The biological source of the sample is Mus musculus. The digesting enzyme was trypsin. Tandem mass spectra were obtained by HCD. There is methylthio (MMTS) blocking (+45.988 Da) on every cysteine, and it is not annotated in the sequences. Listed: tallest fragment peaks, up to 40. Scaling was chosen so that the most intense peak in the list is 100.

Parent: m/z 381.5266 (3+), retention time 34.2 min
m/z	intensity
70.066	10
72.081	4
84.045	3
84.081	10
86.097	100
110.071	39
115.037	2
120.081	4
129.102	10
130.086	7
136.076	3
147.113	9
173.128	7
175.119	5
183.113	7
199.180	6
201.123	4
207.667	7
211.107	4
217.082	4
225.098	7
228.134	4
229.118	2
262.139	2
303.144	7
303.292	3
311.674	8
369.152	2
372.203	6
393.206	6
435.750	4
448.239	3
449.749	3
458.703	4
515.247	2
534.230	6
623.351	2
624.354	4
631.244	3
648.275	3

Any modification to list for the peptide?
Nope.

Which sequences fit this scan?
ILDESHSVDK
Posterior probability: 98%

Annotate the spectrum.
* 86.10 = immonium L/I
* 110.07 = immonium H
* 129.10 = y1-H2O
* 84.08 = immonium K-NH3
* 147.11 = y1
* 225.10 = SH internal
* 130.09 = y1-NH3
* 199.18 = a2
* 458.70 = y8^2+
* 72.08 = immonium V
* 201.12 = LD-CO internal
* 217.08 = ES internal
* 448.24 = y4
* 84.05 = immonium E-H2O
* 229.12 = LD internal
* 262.14 = y2
* 515.25 = y9^2+

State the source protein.
Chromodomain-helicase-DNA-binding protein 8 (Chd8, Q09XV5), residues 731 to 740.

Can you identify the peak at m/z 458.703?
The peak at m/z 458.703 comes from y8^2+, that is, the last 8 residues (DESHSVDK), charge 2+.

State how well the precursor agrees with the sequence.
The theoretical value, m/z 381.5278, yields a relative error of -3.1 ppm.

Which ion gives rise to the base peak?
The identity of the m/z 86.097 peak is immonium L/I: the immonium ion of leucine or isoleucine.